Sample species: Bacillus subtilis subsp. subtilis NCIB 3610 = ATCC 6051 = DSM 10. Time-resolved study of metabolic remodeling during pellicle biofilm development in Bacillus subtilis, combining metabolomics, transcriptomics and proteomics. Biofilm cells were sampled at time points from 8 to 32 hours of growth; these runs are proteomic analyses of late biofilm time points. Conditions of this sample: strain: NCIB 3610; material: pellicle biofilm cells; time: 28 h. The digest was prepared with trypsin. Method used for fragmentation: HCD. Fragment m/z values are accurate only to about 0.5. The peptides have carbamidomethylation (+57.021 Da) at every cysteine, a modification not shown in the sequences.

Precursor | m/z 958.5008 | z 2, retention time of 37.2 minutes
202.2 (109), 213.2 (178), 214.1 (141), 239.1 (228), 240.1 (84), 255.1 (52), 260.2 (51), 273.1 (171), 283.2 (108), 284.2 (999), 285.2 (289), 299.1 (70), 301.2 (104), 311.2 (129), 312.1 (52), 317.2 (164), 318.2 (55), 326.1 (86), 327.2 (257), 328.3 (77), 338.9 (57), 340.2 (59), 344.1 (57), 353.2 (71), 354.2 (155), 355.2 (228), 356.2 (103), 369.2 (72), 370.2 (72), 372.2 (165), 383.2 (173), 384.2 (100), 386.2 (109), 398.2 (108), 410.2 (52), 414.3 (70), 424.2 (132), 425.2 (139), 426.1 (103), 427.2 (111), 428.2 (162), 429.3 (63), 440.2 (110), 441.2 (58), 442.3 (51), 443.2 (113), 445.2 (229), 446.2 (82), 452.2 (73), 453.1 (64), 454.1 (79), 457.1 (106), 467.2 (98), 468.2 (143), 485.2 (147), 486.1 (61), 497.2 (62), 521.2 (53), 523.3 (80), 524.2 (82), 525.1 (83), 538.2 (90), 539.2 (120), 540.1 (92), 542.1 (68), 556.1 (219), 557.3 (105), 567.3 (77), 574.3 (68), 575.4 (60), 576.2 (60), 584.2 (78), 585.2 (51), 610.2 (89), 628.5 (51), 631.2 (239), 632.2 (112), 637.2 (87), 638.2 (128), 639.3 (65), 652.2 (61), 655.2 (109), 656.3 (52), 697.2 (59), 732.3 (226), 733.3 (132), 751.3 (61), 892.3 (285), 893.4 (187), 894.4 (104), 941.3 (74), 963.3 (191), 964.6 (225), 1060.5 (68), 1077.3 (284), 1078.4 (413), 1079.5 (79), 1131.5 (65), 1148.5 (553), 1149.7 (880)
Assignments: 260.2 -> y2, 317.2 -> y3, 445.2 -> y4, 574.3 -> y5, 631.2 -> y6, 732.3 -> y7, 892.3 -> y8, 963.3 -> y9, 1077.3 -> y10, 539.2 -> y10 2+, 1148.5 -> y11, 284.2 -> b3, 383.2 -> b4, 497.2 -> b5, 584.2 -> b6, 655.2 -> b7, 299.1 -> y3-H2O, 427.2 -> y4-H2O, 428.2 -> y4-NH3, 1131.5 -> y11-NH3, 567.3 -> b6-NH3, 637.2 -> b7-H2O, 638.2 -> b7-NH3, 751.3 -> b8-NH3, 355.2 -> a4, 429.3 -> y4-NH3 13C, 446.2 -> y4 13C, 632.2 -> y6 13C, 639.3 -> b7-NH3 13C, 656.3 -> b7 13C, 733.3 -> y7 13C, 893.4 -> y8 13C
Best hit: AVIVNSAIANACTGEQGLK - 99%
PTMs: only the fixed ones
Chemical formula: C80H138N24O28S
Explained intensity: 41%
Bond coverage: 15 of 18
Species: Bacillus subtilis
Neutral mass: 1914.987 Da